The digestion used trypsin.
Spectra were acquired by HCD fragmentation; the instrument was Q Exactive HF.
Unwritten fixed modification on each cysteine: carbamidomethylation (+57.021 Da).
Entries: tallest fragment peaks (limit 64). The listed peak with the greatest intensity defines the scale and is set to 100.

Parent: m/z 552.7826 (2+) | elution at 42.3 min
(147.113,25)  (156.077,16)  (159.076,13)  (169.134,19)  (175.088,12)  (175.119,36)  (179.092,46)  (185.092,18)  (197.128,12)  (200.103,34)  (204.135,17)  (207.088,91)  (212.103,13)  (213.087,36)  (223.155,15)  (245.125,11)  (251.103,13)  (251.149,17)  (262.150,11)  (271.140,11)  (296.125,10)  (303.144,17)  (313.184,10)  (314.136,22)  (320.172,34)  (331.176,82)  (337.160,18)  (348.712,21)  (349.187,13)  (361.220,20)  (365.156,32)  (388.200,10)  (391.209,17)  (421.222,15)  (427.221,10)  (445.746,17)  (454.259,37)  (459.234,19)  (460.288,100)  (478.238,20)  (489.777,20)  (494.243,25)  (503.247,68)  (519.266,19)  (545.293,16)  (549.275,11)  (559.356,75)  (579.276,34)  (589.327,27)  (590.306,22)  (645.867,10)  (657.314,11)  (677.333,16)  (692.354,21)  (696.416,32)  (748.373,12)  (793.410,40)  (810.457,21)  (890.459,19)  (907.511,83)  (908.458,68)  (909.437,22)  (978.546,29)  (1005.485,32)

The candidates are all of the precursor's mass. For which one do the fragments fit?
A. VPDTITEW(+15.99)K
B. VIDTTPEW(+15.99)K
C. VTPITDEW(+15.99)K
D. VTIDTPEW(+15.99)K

VPDTITEW(+15.99)K, choice A.

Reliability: very likely, 90%
Labelled peaks:
m/z 147.113: y1
m/z 169.134: a2
m/z 197.128: b2
m/z 331.176: y2-H2O
m/z 349.187: y2
m/z 388.200: y6-H2O^2+
m/z 494.243: y8-H2O^2+
m/z 503.247: y8^2+
m/z 579.276: y4
m/z 692.354: y5
m/z 793.410: y6
m/z 1005.485: y8